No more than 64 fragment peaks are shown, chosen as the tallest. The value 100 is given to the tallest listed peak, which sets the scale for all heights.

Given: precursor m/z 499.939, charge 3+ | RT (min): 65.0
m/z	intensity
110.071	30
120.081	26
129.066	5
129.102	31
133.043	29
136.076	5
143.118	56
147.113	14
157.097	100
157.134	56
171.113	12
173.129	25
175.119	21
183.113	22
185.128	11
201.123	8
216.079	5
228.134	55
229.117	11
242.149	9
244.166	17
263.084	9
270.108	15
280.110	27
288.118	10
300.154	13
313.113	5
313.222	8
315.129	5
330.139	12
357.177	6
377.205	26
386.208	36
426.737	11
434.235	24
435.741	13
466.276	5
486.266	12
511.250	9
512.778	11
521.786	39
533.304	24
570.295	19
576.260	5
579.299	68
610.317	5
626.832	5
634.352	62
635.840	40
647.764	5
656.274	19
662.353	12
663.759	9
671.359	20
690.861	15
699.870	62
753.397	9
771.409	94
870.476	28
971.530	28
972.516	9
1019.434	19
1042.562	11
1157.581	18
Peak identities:
ion	m/z
imm H	110.071
internal GA	129.066
a2	129.102
b2	157.097
internal AL-CO	157.134
internal TV-CO	173.129
y1	175.119
internal TV-H2O	183.113
internal AL	185.128
internal TV	201.123
b3	228.134
internal LD	229.117
internal GAL	242.149
internal DAT-H2O	270.108
internal DAT	288.118
internal ALD	300.154
internal GALD	357.177
y7-H2O^2+	377.205
y7^2+	386.208
y8-H2O^2+	426.737
y4	434.235
y8^2+	435.741
y9^2+	486.266
y10-H2O^2+	512.778
y10^2+	521.786
y5	533.304
y11-H2O^2+	570.295
y11^2+	579.299
b7-H2O	610.317
y12-H2O^2+	626.832
y6	634.352
y12^2+	635.840
b14^2+	662.353
y13^2+	671.359
y14-H2O^2+	690.861
y14^2+	699.870
y7-H2O	753.397
y7	771.409
y8	870.476
y9	971.530
y10	1042.562
y11	1157.581
Rank 1: VGALDATVHTVTASR - 99%
Modified residues: none
Calculated mass: 1496.7947 Da
Protein match: protein disulfide-isomerase (NEMVEDRAFT_v1g117546, A7SGL1)
Protein positions: 201-215
Neutral mass: 1496.795 Da
Residues the ladder does not order: T12-S14

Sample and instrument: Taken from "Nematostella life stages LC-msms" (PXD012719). In terms of species, the sample is from Nematostella vectensis. Protein digestion was performed with trypsin. Acquired on Q Exactive with HCD.